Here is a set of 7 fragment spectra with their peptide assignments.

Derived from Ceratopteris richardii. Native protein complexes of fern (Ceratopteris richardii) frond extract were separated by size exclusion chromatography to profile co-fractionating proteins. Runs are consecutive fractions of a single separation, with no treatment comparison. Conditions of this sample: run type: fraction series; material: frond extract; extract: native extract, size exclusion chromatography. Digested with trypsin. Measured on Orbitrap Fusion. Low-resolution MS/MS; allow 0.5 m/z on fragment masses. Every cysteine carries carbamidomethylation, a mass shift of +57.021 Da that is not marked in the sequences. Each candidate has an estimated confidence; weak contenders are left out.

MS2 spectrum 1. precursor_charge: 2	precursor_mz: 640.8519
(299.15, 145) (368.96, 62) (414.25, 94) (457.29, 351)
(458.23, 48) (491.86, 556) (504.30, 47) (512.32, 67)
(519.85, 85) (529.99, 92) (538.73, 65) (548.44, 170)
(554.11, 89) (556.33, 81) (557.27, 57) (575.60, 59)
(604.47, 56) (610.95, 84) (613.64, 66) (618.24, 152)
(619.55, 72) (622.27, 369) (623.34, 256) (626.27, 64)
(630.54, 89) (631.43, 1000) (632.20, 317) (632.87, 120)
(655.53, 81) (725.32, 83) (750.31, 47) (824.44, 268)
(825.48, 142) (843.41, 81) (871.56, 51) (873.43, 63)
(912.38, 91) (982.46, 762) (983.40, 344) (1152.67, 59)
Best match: GQIPTEVVPQGR (high)
Backbone bonds with an ion: 5 of 11
Explained peaks:
299.15: b(3)
457.29: y(4)
458.23: y(4) M+1
491.86: y(9)²⁺
548.44: y(10)²⁺
556.33: y(5)
626.27: b(6)
631.43: p-H2O²⁺
655.53: y(6)
725.32: b(7)
824.44: b(8)
825.48: b(8) M+1
982.46: y(9)
983.40: y(9) M+1

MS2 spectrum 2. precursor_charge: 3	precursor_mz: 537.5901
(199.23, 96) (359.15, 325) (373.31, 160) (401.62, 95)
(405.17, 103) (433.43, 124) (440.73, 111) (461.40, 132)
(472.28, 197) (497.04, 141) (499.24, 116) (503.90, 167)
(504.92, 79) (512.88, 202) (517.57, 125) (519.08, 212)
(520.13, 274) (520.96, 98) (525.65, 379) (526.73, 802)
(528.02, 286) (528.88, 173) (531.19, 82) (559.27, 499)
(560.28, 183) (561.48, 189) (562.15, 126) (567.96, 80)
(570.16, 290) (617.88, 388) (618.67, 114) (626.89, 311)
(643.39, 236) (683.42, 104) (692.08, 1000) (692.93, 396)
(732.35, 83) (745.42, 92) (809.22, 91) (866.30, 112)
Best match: EHEVGDAAGWSLPSR (high)
Backbone bonds with an ion: 5 of 14
Explained peaks:
359.15: y(3)
373.31: y(6)²⁺
401.62: y(7)²⁺
405.17: b(8)²⁺
472.28: y(4)
526.73: b(10)²⁺
559.27: y(5)
560.28: y(5) M+1
561.48: b(11)-H2O²⁺
570.16: b(11)²⁺
617.88: b(12)-H2O²⁺
626.89: b(12)²⁺
745.42: y(6)
809.22: b(8)
866.30: b(9)

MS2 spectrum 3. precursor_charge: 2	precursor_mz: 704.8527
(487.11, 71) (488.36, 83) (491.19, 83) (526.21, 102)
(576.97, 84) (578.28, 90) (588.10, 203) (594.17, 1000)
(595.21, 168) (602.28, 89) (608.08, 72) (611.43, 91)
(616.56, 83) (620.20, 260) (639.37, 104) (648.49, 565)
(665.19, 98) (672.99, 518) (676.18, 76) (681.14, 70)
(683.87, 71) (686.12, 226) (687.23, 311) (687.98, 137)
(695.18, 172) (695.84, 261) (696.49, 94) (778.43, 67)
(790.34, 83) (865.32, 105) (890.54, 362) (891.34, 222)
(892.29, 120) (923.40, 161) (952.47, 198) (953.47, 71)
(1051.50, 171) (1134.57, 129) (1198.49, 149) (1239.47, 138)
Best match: LPM(ox)VSSISSSEQK (very high)
Backbone bonds with an ion: 10 of 12
Explained peaks:
491.19: y(4)
526.21: b(5)-H2O or y(10)²⁺
578.28: y(5)
648.49: y(12)²⁺
665.19: y(6)
695.84: p-H2O²⁺
778.43: y(7)
865.32: y(8)
952.47: y(9)
953.47: y(9) M+1
1051.50: y(10)
1134.57: b(11)
1198.49: y(11)

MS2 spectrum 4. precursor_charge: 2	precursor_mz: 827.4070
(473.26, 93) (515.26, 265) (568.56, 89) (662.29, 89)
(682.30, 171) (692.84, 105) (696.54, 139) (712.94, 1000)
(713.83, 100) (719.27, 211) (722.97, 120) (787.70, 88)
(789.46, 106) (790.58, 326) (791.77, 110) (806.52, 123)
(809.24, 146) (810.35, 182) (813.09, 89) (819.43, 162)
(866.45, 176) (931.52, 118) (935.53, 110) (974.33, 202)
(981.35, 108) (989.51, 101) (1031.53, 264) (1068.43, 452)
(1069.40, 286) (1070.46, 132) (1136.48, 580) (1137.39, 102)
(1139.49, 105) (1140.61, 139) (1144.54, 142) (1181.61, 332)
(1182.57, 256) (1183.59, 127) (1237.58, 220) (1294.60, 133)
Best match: SSGQIISDFGFGPWR (very high)
Backbone bonds with an ion: 8 of 14
Explained peaks:
473.26: b(5)
515.26: y(4)
662.29: y(5)
719.27: y(6)
866.45: y(7)
935.53: b(9)
981.35: y(8)
1068.43: y(9)
1069.40: y(9) M+1
1139.49: b(11)
1181.61: y(10)
1182.57: y(10) M+1
1294.60: y(11)

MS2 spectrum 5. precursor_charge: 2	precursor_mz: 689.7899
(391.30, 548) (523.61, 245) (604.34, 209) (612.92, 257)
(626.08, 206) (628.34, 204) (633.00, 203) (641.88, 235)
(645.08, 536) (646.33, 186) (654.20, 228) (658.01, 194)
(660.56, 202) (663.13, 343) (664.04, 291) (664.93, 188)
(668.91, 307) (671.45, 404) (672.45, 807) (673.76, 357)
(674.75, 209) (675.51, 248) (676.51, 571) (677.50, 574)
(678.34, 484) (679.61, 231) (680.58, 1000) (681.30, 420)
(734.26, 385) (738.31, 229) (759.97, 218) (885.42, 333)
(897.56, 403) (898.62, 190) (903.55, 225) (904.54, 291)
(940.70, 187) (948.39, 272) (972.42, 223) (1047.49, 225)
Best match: FSATSFWDDM(ox)R (high)
Backbone bonds with an ion: 3 of 10
Explained peaks:
680.58: p-H2O²⁺
738.31: y(5)
885.42: y(6)
972.42: y(7)

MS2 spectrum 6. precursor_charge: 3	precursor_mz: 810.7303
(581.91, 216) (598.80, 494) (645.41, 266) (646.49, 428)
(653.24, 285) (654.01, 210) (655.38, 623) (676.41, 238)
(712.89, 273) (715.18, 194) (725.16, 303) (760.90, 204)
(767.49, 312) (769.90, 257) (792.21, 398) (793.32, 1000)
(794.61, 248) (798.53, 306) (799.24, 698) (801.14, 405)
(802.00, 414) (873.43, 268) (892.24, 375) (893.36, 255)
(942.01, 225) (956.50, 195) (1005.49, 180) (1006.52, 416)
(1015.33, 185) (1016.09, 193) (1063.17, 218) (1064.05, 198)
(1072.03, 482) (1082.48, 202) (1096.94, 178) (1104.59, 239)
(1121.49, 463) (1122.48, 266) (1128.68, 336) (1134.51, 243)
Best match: EVLQAM(ox)HADANLDNSEQFLLR (very high)
Backbone bonds with an ion: 11 of 20
Explained peaks:
581.91: y(15)³⁺
598.80: b(11)²⁺
655.38: b(12)²⁺
676.41: y(5)
712.89: b(13)²⁺
760.90: b(14)-H2O²⁺
769.90: b(14)²⁺
892.24: y(7)
893.36: y(7) M+1
942.01: b(17)²⁺
1006.52: y(8)
1015.33: b(18)²⁺
1063.17: b(19)-H2O²⁺
1072.03: b(19)²⁺
1082.48: b(10)
1121.49: y(9)
1122.48: y(9) M+1
1128.68: b(20)²⁺

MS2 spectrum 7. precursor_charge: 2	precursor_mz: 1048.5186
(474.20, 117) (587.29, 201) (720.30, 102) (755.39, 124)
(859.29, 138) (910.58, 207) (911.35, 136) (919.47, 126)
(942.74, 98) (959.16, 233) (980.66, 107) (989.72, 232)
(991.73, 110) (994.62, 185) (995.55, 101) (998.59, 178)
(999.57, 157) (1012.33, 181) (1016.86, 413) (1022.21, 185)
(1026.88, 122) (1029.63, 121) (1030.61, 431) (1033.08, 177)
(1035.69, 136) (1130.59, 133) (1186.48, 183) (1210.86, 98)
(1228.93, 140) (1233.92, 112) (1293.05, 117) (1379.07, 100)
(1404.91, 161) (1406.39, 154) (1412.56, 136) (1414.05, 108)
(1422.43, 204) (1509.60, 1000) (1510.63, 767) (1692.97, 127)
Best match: LPYNVPLIQFSSWM(ox)GGDR (high)
Backbone bonds with an ion: 4 of 17
Explained peaks:
587.29: b(5)
720.30: y(6)-NH3
755.39: y(13)²⁺
910.58: b(8)
1186.48: y(10)
1412.56: y(12)
1509.60: y(13)
1510.63: y(13) M+1
1692.97: b(14)